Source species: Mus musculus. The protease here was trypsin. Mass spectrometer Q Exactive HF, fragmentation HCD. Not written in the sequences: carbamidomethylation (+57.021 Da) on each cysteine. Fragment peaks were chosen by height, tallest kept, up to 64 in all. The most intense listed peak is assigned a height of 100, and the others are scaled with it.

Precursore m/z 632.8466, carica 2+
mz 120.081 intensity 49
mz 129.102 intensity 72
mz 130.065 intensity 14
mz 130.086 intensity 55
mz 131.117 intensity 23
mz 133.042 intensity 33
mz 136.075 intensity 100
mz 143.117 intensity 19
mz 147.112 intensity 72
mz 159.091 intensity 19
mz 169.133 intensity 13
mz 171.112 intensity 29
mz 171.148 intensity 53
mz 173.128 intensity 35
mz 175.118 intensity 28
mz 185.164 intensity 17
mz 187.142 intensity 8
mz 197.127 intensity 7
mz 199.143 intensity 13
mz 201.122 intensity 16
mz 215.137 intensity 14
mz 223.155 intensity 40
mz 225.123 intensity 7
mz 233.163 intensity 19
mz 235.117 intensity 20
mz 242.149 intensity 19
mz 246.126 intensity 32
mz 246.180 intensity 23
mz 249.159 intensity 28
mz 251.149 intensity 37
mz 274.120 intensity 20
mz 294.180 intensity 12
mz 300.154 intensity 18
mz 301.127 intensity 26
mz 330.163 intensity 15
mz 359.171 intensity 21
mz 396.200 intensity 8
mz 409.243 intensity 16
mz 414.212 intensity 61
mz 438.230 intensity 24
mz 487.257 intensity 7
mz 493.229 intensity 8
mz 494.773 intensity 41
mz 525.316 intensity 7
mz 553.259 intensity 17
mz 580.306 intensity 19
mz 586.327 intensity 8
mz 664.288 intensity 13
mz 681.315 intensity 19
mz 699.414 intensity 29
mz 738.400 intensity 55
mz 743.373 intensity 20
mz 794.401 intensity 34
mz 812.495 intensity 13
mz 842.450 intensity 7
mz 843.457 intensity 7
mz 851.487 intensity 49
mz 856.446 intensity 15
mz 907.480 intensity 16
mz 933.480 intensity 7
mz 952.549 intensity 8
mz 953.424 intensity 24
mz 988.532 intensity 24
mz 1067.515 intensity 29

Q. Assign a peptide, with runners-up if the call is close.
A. IYHISLEYVK (confidence 0.99)

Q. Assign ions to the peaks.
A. 129.10 (y1-H2O), 130.09 (y1-NH3), 136.08 (immonium Y), 147.11 (y1), 246.18 (y2), 249.16 (a2), 330.16 (int. SLE), 396.20 (b3-H2O), 409.24 (y3), 414.21 (b3), 493.23 (int. SLEY), 494.77 (y8++), 738.40 (y6), 851.49 (y7), 856.45 (b7), 988.53 (y8)

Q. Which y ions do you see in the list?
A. y1, y2, y3, y6, y7 and y8.

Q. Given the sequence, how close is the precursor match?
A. A theoretical m/z of 632.8504 puts the error at -6.1 ppm.

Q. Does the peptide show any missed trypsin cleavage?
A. The peptide contains none.